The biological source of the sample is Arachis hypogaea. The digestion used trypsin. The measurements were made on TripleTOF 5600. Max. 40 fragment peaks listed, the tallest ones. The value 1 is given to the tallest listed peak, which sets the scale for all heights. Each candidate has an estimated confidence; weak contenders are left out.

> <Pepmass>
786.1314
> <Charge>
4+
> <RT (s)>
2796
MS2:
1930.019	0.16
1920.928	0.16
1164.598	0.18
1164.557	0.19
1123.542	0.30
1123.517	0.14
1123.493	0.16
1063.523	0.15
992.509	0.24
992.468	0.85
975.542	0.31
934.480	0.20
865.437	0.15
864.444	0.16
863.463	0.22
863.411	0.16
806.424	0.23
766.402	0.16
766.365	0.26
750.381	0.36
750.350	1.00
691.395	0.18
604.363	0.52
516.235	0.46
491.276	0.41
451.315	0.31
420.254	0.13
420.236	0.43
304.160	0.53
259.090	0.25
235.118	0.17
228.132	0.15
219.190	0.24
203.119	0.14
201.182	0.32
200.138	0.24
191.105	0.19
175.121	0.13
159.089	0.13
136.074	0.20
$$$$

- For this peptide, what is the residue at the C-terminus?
  R (arginine).

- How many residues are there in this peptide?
  It contains 25 residues.

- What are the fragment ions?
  [(175.121, "y1"), (304.160, "y2"), (516.235, "y4"), (750.350, "y6"), (934.480, "y8"), (1063.523, "y9"), (1164.557, "y10"), (420.236, "b1"), (491.276, "b2"), (604.363, "b3"), (691.395, "b4"), (806.424, "b5"), (992.468, "b7"), (1123.517, "b8"), (200.138, "int NI-28"), (228.132, "int NI"), (235.118, "int PH"), (159.089, "imm W")]

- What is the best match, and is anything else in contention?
  [+304.2054]-DALSN[+0.9840]GEMVNINLDWTEALPHPDER (confidence 0.98)

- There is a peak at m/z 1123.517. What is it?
  It is b8 at m/z 1123.517: the first 8 residues (DALSNGEM), charge 1+.

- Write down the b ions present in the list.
  b1, b2, b3, b4, b5, b7 and b8.

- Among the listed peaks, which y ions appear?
  y1, y2, y4, y6, y8, y9 and y10.